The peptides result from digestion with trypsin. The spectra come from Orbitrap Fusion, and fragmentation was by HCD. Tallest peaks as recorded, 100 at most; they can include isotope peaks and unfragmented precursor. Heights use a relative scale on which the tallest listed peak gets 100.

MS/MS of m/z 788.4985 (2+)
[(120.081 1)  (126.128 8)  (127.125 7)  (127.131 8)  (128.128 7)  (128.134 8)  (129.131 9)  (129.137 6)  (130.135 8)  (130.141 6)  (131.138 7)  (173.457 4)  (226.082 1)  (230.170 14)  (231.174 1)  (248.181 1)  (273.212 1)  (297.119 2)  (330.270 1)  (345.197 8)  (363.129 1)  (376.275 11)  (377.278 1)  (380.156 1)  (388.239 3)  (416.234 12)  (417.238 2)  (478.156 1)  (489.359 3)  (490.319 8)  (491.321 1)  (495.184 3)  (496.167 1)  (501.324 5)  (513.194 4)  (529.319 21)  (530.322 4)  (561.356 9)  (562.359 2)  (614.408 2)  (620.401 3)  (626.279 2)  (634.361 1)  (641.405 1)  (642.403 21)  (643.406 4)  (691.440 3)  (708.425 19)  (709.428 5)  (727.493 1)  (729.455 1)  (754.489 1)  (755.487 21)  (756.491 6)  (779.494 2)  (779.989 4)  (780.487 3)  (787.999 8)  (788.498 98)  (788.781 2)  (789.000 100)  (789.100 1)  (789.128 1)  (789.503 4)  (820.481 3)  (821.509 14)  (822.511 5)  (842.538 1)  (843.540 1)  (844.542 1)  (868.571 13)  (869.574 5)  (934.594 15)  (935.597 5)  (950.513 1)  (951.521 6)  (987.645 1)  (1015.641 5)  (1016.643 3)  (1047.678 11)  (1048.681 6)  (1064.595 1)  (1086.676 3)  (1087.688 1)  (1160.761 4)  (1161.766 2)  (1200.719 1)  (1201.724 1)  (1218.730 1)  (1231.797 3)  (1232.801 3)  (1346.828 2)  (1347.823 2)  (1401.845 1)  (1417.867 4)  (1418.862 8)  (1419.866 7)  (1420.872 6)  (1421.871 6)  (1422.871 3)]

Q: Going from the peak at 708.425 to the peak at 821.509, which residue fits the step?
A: The separation is 113.084, consistent with leucine or isoleucine (L/I) at residue mass 113.084.

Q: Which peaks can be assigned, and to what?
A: 376.275 y1, 490.319 y2, 561.356 y3, 708.425 y4, 821.509 y5, 934.594 y6, 1047.678 y7, 1160.761 y8, 1231.797 y9, 345.197 b1, 416.234 b2, 529.319 b3, 642.403 b4, 755.487 b5, 868.571 b6, 1015.641 b7, 1086.676 b8, 1200.719 b9, 388.239 a2, 501.324 a3, 614.408 a4, 727.493 a5, 987.645 a7, 779.494 prec-H2O²⁺, 779.989 prec-NH3²⁺, 788.498 prec²⁺, 120.081 imm. F, 230.170 intact tag, 126.128 reporter, 127.125 reporter, 127.131 reporter, 128.128 reporter, 128.134 reporter, 129.131 reporter, 129.137 reporter, 130.135 reporter, 130.141 reporter, 131.138 reporter, 231.174 intact tag iso1, 377.278 y1 iso1, 417.238 b2 iso1, 491.321 y2 iso1, 530.322 b3 iso1, 562.359 y3 iso1, 643.406 b4 iso1, 709.428 y4 iso1, 756.491 b5 iso1, 780.487 prec-NH3²⁺ iso1, 789.000 prec²⁺ iso1, 789.503 prec²⁺ iso2, 822.511 y5 iso1, 869.574 b6 iso1, 935.597 y6 iso1, 1016.643 b7 iso1, 1048.681 y7 iso1, 1087.688 b8 iso1, 1161.766 y8 iso1, 1201.724 b9 iso1, 1232.801 y9 iso1

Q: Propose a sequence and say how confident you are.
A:
#1 (+229.16)-DAIILIFANK(+229.16), 0.90
#2 (+229.16)-DALLLIFANK(+229.16), 0.10
The sequence fits with Ile and with Leu.

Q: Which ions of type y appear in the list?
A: y1, y2, y3, y4, y5, y6, y7, y8 and y9.

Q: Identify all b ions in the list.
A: b1, b2, b3, b4, b5, b6, b7, b8 and b9.

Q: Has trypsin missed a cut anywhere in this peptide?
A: Zero.